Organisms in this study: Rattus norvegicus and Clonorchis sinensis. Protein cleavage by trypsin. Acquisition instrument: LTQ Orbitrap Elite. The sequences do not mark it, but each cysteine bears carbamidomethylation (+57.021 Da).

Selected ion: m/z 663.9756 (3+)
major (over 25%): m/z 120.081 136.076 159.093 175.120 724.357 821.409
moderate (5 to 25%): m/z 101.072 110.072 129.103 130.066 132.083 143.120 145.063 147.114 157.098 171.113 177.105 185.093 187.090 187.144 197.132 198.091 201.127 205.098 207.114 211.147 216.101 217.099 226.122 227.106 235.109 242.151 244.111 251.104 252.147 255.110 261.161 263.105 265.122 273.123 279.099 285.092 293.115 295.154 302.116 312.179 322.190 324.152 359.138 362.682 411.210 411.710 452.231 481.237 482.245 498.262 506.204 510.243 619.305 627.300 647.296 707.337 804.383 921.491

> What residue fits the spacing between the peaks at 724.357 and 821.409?
A difference of 97.052 is observed; it matches proline (P), residue mass 97.053.

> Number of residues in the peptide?
Its length is 16 residues.

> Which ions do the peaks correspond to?
175.120: y1
312.179: y2
498.262: y3
627.300: y4
724.357: y5
362.682: y5(2+)
821.409: y6
411.210: y6(2+)
205.098: b2
506.204: b4
295.154: y2-NH3
481.237: y3-NH3
707.337: y5-NH3
804.383: y6-NH3
452.231: y7-NH3(2+)
187.090: b2-H2O
177.105: a2
145.063: internal GS
216.101: internal SQ
244.111: internal GW
251.104: internal DY-CO
255.110: internal GSQ-H2O
265.122: internal YE-CO
273.123: internal GSQ
279.099: internal DY
293.115: internal YE
302.116: internal WD
359.138: internal GWD
647.296: internal PPEWH
101.072: Q immonium
110.072: H immonium
120.081: F immonium
136.076: Y immonium
159.093: W immonium

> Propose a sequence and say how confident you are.
FGWDYEGSQVPPEWHR (secure, 99%)

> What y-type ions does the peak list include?
y1, y2, y3, y4, y5 and y6.

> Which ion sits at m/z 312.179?
The ion y2 gives the peak at m/z 312.179; it corresponds to the last 2 residues (HR), charge 1+.

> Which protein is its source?
NADH dehydrogenase [ubiquinone] 1 alpha subcomplex subunit 12 (CLF_104933, G7YCM3, Clonorchis sinensis), residues 72 to 87 (other genes whose proteins hold it: 1).

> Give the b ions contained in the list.
b2 and b4.